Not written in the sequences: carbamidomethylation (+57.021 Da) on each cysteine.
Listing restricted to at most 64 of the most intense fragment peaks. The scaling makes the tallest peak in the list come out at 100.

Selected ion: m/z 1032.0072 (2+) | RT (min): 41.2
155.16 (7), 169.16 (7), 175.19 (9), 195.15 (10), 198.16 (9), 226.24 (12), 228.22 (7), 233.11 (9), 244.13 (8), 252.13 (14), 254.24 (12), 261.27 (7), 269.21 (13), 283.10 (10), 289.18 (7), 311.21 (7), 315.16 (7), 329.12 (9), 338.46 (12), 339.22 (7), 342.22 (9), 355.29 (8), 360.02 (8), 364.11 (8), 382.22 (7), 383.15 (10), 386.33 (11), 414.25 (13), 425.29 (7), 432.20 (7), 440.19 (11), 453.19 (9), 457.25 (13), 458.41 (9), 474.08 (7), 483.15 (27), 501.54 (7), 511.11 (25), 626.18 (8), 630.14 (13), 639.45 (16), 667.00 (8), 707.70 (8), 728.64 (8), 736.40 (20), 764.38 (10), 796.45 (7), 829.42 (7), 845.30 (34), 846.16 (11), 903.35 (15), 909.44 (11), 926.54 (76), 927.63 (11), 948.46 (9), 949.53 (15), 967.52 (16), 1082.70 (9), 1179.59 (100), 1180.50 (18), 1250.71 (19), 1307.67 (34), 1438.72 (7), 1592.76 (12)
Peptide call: QSGTPPGMGAPGVPGAAGVGGAGGR
Reliability: high, 99%
Calculated monoisotopic mass: 2062.0014 Da
Explained intensity: 46%
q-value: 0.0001
Protein match: RAB11-binding protein RELCH (RELCH, Q9P260)
Protein positions: 140-164
Neutral mass: 2062.000 Da
Fragment annotation:
m/z 1179.59: y15
m/z 926.54: y12
m/z 1307.67: y17
m/z 845.30: y21 2+
m/z 1250.71: y16
m/z 1180.50: y15 iso1
m/z 457.25: y6-NH3
m/z 1592.76: y20
m/z 927.63: y12 iso1
m/z 909.44: y12-NH3
m/z 1082.70: y14
m/z 175.19: y1
m/z 198.16: b2-H2O
m/z 342.22: y4-H2O
m/z 453.19: b5-H2O
m/z 1438.72: y18
m/z 474.08: y6
m/z 829.42: y11
m/z 289.18: y3
m/z 796.45: b9-NH3

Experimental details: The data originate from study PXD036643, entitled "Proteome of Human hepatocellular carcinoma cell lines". The sample derives from Homo sapiens. Sample conditions: run type: fraction series; strain: HCCLM3; material: cultured cells; health: hepatocellular carcinoma; medium: DMEM with 10% fetal bovine serum; extract: whole-cell lysate tryptic peptides, high-pH reversed-phase fractionated; fraction: 4. Proteolysis: trypsin. For these measurements the instrument was Q Exactive HF and fragmentation was done by HCD. Low-resolution MS/MS; allow 0.5 m/z on fragment masses.